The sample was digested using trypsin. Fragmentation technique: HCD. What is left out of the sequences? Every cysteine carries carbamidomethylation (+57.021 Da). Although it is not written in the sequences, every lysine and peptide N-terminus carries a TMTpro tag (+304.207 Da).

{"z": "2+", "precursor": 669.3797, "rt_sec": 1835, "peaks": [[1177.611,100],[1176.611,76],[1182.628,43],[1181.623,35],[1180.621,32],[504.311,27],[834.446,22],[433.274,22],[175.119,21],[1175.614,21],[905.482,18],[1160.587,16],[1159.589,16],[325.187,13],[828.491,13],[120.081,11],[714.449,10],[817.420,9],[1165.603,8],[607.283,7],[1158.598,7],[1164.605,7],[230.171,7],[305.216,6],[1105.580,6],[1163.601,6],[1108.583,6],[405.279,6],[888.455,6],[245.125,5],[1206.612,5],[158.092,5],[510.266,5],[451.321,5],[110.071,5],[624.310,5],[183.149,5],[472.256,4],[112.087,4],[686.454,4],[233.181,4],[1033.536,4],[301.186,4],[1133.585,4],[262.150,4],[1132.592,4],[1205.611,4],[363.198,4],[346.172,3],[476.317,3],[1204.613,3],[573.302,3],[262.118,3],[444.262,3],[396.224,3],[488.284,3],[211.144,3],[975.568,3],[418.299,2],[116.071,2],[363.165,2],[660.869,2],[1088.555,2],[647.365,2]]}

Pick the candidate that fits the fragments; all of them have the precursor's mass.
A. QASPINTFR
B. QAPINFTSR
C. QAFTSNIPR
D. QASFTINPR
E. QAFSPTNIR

B: QAPINFTSR.

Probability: 99%
Assigned peaks:
y1: 175.119
y2: 262.150
y3: 363.198
y4: 510.266
y5: 624.310
y7: 834.446
y8: 905.482
b1: 433.274
b2: 504.311
b4: 714.449
b5: 828.491
b6: 975.568
y1-NH3: 158.092
y2-NH3: 245.125
y3-NH3: 346.172
y5-NH3: 607.283
y7-NH3: 817.420
y8-NH3: 888.455
a1: 405.279
a2: 476.317
a4: 686.454
p-NH3++: 660.869
int PIN: 325.187
int NFT: 363.165
int APIN: 396.224
int PINF: 472.256
int PINFT: 573.302
Imm-R-NH3: 112.087
Imm-F: 120.081
tag ion: 305.216